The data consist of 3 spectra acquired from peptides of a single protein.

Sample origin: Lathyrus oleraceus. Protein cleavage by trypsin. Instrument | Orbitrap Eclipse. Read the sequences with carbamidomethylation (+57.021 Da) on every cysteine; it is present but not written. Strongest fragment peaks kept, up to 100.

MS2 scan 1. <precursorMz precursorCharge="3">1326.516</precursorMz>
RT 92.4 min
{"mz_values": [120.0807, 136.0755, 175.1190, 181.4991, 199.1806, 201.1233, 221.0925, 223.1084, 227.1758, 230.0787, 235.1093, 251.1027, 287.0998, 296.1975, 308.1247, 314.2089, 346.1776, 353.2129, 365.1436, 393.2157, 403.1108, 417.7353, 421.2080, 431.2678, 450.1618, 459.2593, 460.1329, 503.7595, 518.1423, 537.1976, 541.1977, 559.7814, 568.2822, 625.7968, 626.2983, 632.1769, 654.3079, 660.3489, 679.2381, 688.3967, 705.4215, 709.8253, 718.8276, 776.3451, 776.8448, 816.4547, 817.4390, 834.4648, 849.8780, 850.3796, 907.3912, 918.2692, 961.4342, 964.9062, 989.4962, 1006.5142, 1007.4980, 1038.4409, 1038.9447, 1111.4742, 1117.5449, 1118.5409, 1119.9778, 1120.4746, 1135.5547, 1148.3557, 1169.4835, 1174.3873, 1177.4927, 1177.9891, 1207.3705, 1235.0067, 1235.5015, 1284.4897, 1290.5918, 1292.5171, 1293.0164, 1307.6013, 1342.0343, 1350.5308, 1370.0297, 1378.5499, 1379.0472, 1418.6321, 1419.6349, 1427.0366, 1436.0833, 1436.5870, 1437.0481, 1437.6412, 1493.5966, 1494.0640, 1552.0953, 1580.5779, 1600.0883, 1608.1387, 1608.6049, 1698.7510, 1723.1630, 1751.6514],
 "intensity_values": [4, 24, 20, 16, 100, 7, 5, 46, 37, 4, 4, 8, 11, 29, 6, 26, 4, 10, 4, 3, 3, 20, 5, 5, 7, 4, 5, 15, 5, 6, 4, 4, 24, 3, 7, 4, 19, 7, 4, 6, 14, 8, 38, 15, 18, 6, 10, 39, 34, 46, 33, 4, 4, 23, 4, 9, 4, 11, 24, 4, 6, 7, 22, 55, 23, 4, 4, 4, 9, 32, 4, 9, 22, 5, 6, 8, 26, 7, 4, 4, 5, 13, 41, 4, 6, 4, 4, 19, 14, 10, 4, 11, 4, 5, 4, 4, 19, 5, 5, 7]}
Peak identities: 175.1190: y1, 705.4215: y6, 353.2129: y6++, 834.4648: y7, 417.7353: y7++, 1006.5142: y9, 503.7595: y9++, 1135.5547: y10, 568.2822: y10++, 625.7968: y11++, 1307.6013: y12, 654.3079: y12++, 718.8276: y13++, 776.3451: y14++, 1698.7510: y15, 849.8780: y15++, 907.3912: y16++, 964.9062: y17++, 1038.4409: y18++, 1119.9778: y19++, 1177.4927: y20++, 1235.0067: y21++, 1292.5171: y22++, 1378.5499: y24++, 227.1758: b2, 314.2089: b3, 688.3967: y6-NH3, 816.4547: y7-H2O, 817.4390: y7-NH3, 989.4962: y9-NH3, 1117.5449: y10-H2O, 1118.5409: y10-NH3, 1290.5918: y12-NH3, 1418.6321: y13-H2O, 1419.6349: y13-NH3, 709.8253: y13-H2O++, 1111.4742: y19-NH3++, 1370.0297: y24-NH3++, 1427.0366: y25-H2O++, 296.1975: b3-H2O, 459.2593: b4-H2O, 199.1806: a2, 201.1233: internal IS, 221.0925: internal YG, 223.1084: internal SY-CO, 230.0787: internal GGD, 251.1027: internal SY, 287.0998: internal GGGD, 308.1247: internal SYG, 403.1108: internal GDDD, 421.2080: internal ISYG, 541.1977: internal DDYF, 120.0807: Imm-F, 136.0755: Imm-Y, 776.8448: y14++ isotope, 850.3796: y15++ isotope, 1038.9447: y18++ isotope, 1120.4746: y19++ isotope, 1235.5015: y21++ isotope, 1379.0472: y24++ isotope
Top hit: IISYGGGDGGDDDGDDDDYFDDFDEGDEGDEGGLFRR, 0.99

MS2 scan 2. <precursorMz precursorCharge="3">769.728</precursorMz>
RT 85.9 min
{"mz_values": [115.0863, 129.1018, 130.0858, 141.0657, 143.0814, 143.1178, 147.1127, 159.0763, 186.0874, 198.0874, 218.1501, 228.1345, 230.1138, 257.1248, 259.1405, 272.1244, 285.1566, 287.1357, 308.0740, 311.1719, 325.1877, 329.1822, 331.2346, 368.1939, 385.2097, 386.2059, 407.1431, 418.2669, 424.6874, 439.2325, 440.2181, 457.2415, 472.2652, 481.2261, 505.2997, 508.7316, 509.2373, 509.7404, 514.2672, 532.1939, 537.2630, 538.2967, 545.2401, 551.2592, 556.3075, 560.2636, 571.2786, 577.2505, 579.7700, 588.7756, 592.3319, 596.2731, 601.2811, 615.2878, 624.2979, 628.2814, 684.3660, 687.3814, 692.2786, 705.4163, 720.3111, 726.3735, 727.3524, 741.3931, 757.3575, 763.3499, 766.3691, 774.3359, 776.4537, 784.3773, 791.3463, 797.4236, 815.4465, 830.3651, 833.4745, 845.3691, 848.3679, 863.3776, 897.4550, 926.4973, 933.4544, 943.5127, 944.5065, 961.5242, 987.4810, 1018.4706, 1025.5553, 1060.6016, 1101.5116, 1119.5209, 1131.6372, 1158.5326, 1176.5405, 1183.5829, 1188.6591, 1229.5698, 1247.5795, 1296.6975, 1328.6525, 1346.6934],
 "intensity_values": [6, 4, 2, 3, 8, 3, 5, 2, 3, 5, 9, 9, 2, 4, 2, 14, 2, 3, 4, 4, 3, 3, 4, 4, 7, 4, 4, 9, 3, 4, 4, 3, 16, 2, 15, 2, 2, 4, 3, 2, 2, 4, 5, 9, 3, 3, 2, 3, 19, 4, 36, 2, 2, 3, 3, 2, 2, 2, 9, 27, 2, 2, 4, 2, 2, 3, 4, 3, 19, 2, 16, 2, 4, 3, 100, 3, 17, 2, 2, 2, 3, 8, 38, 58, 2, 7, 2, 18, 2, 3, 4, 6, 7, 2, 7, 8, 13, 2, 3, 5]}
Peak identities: 147.1127: y1, 218.1501: y2, 331.2346: y3, 418.2669: y4, 505.2997: y5, 592.3319: y6, 705.4163: y7, 776.4537: y8, 833.4745: y9, 961.5242: y10, 1060.6016: y11, 1131.6372: y12, 1188.6591: y13, 143.0814: b2, 272.1244: b3, 385.2097: b4, 545.2401: b5, 692.2786: b6, 791.3463: b7, 848.3679: b8, 1018.4706: b10, 1119.5209: b11, 1176.5405: b12, 1247.5795: b13, 129.1018: y1-H2O, 130.0858: y1-NH3, 944.5065: y10-NH3, 472.2652: y10-H2O++, 628.2814: b6-CH4SO, 897.4550: b9-CH4SO, 1101.5116: b11-H2O, 1158.5326: b12-H2O, 1183.5829: b13-CH4SO, 1229.5698: b13-H2O, 115.0863: a2, 763.3499: a7, 141.0657: internal GT-H2O, 159.0763: internal GT, 186.0874: internal QG, 228.1345: internal VQ, 230.1138: internal TGA, 257.1248: internal QGA, 285.1566: internal VQG, 287.1357: internal GTGA, 308.0740: internal CM(ox), 329.1822: internal GLGT, 407.1431: internal CM(ox)V
Top hit: AAELCM(ox)VGLGTGAVQGALSSSLAK, 0.99

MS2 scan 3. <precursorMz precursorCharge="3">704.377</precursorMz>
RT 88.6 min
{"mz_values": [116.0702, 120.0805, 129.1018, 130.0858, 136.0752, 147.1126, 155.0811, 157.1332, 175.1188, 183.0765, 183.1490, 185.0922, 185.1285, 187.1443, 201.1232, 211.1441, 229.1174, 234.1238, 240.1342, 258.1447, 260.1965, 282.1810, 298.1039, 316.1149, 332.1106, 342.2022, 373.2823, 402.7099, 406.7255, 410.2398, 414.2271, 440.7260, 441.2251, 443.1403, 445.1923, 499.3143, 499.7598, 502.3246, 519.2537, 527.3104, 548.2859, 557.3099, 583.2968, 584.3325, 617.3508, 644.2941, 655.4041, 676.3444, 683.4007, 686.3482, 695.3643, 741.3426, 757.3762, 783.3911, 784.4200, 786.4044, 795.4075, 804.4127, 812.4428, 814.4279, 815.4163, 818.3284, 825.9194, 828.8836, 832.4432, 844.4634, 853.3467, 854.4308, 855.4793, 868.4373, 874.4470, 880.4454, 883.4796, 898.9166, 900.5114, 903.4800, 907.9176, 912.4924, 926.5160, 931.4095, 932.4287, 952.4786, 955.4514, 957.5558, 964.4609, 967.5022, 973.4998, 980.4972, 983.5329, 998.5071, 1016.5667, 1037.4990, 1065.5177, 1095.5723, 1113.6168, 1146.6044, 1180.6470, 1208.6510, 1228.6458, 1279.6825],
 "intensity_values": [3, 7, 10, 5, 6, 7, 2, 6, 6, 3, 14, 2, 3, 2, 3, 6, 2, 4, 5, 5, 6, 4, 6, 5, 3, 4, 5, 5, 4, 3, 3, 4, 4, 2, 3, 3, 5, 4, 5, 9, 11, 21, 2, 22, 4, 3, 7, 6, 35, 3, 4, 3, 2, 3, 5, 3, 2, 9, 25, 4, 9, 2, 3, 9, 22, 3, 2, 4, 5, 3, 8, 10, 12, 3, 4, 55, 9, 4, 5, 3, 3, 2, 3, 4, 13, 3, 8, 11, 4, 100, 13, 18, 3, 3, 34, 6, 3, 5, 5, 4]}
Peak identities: 147.1126: y1, 260.1965: y2, 373.2823: y3, 187.1443: y3++, 502.3246: y4, 617.3508: y5, 832.4432: y7, 903.4800: y8, 1016.5667: y9, 1113.6168: y10, 557.3099: y10++, 1228.6458: y11, 414.2271: b3, 527.3104: b4, 584.3325: b5, 683.4007: b6, 342.2022: b6++, 812.4428: b7, 406.7255: b7++, 883.4796: b8, 998.5071: b9, 499.7598: b9++, 548.2859: b10++, 1208.6510: b11, 1279.6825: b12, 129.1018: y1-H2O, 130.0858: y1-NH3, 814.4279: y7-H2O, 815.4163: y7-NH3, 980.4972: b9-H2O, 695.3643: b13-H2O++, 499.3143: a4, 655.4041: a6, 1180.6470: a11, 157.1332: internal LA-CO, 183.1490: internal PL-CO, 185.1285: internal LA, 201.1232: internal VE-CO, 211.1441: internal PL, 229.1174: internal VE, 282.1810: internal PLA, 298.1039: internal EAD-H2O, 316.1149: internal EAD, 332.1106: internal SDE, 410.2398: internal PLAQ, 445.1923: internal SDEL
Top hit: RAWLGVEADPLAQSDELLK, 0.99

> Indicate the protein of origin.
Protein RETICULATA-RELATED 1, chloroplastic (KIW84_056920, A0A9D5ALS9, Pisum sativum).

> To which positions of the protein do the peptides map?
IISYGGGDGGDDDGDDDDYFDDFDEGDEGDEGGLFRR (129-165), AAELCMVGLGTGAVQGALSSSLAK (348-371), RAWLGVEADPLAQSDELLK (443-461).

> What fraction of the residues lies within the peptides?
80 of 526 residues; coverage 15%.